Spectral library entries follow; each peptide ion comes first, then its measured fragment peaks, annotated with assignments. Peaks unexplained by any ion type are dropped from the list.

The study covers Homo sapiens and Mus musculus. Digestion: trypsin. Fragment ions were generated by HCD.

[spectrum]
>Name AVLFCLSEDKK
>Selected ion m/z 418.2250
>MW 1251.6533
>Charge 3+
120.081=0.598 "F immonium";
129.102=0.201 "y1-H2O";
130.086=0.068 "y1-NH3";
143.118=1.000 "a2";
147.113=0.132 "y1";
171.112=0.269 "b2";
185.164=0.091 "int. VL-CO";
187.109=0.015 "y3-NH3++";
213.160=0.036 "int. VL";
223.089=0.078 "int. FC-CO";
233.165=0.466 "int. LF-CO";
244.129=0.060 "int. DK";
251.085=0.084 "int. FC";
257.197=0.027 "y2-H2O";
261.160=0.163 "int. LF";
275.208=0.181 "y2";
284.197=0.023 "b3";
332.110=0.035 "int. SED";
360.203=0.029 "y6++";
364.170=0.078 "int. LFC";
372.223=0.016 "y3-H2O";
390.235=0.058 "y3";
411.705=0.037 "y7++";
445.191=0.024 "int. LSED";
485.239=0.079 "y8++";
501.262=0.019 "y4-H2O";
519.278=0.056 "y4";
541.780=0.038 "y9++";
588.295=0.021 "y5-H2O";
606.308=0.256 "y5";
719.392=0.183 "y6";
804.390=0.035 "y7-H2O";
822.402=0.599 "y7";
951.466=0.015 "y8-H2O";
969.469=0.226 "y8"
Confidence: secure

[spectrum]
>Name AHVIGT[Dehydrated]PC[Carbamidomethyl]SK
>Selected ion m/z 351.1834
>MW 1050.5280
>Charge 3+
110.071=0.484 "H immonium";
129.102=0.824 "y1-H2O";
130.086=0.258 "y1-NH3";
133.043=0.102 "C(cam) immonium";
141.066=0.082 "int. GT[Dehydrated]";
147.112=0.310 "y1";
181.110=0.205 "a2";
209.103=1.000 "b2";
209.141=0.154 "int. HV-CO";
216.135=0.072 "y2-H2O";
220.076=0.076 "int. C[Carbamidomethyl]S-CO";
234.144=0.260 "y2";
237.135=0.206 "int. HV";
246.118=0.122 "y4++";
248.072=0.071 "int. C[Carbamidomethyl]S";
308.172=0.507 "b3";
316.148=0.089 "y6++";
327.504=0.333 "y9+++";
329.689=0.066 "b7++";
376.163=0.077 "y3-H2O";
377.150=0.106 "y3-NH3";
394.175=0.661 "y3";
421.257=0.100 "b4";
478.277=0.101 "b5";
491.224=0.197 "y4";
561.314=0.090 "b6";
631.287=0.384 "y6";
744.370=0.167 "y7"
Confidence: probable

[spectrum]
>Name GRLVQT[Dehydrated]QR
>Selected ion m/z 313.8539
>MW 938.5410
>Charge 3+
112.087=0.050 "R-NH3 immonium";
158.092=0.044 "y1-NH3";
175.118=0.166 "y1";
193.611=0.028 "y3++";
197.103=0.314 "b2-NH3";
212.103=0.063 "int. QT[Dehydrated]";
214.130=0.896 "b2";
248.635=0.034 "y4-H2O++";
249.128=0.046 "y4-NH3++";
286.151=0.164 "y2-NH3";
299.219=0.439 "a3";
303.177=0.129 "y2";
308.178=0.127 "p-NH3+++";
310.188=0.038 "b3-NH3";
327.214=1.000 "b3";
386.215=0.051 "y3";
398.288=0.144 "a4";
426.283=0.182 "b4";
496.262=0.056 "y4-H2O";
497.246=0.569 "y4-NH3";
514.272=0.232 "y4";
554.341=0.029 "b5"
Confidence: probable